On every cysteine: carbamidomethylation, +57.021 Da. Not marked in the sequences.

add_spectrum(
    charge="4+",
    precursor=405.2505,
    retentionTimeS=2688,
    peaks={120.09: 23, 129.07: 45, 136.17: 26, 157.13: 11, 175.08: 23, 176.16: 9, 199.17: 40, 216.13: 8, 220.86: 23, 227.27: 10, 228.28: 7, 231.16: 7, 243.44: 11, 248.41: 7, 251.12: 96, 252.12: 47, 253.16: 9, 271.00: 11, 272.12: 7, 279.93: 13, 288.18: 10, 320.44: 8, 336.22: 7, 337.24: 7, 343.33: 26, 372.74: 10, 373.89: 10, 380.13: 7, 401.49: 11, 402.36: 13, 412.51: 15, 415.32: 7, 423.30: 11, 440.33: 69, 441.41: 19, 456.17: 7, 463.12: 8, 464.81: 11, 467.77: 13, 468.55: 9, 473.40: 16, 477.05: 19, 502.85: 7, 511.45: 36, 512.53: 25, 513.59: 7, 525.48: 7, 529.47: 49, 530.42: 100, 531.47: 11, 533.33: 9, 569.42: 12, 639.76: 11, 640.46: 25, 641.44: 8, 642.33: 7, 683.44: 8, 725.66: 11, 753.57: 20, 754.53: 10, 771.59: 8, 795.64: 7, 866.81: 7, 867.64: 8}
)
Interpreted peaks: [(440.33, "y4"), (199.17, "a2"), (511.45, "y5"), (343.33, "y3"), (220.86, "y4^2"), (175.08, "y1"), (441.41, "y4 isotope"), (412.51, "y8^2"), (423.30, "y4-NH3"), (157.13, "y1-H2O"), (464.81, "y13^3"), (227.27, "b2"), (320.44, "y6^2"), (866.81, "b8"), (795.64, "b7")]
Possible sequences:
1) LIIRPSDALKAPPAR, 99%
Mods: none
Theoretical neutral mass: 1616.9726 Da
Mass error: +0.2 ppm
Bonds covered: 8 of 14
Observed mass: 1616.973 Da
Order not shown by the fragments: I3-D7, P13-A14

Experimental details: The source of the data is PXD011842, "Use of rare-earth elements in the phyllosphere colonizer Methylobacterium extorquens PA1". The biological source of the sample is Methylorubrum extorquens PA1. Conditions of this sample: strain: PA1; material: bacterial cells. Proteins were digested with trypsin. The instrument was Orbitrap Fusion, and the fragmentation method was HCD. Fragments were measured at unit resolution, so match them within 0.5 m/z.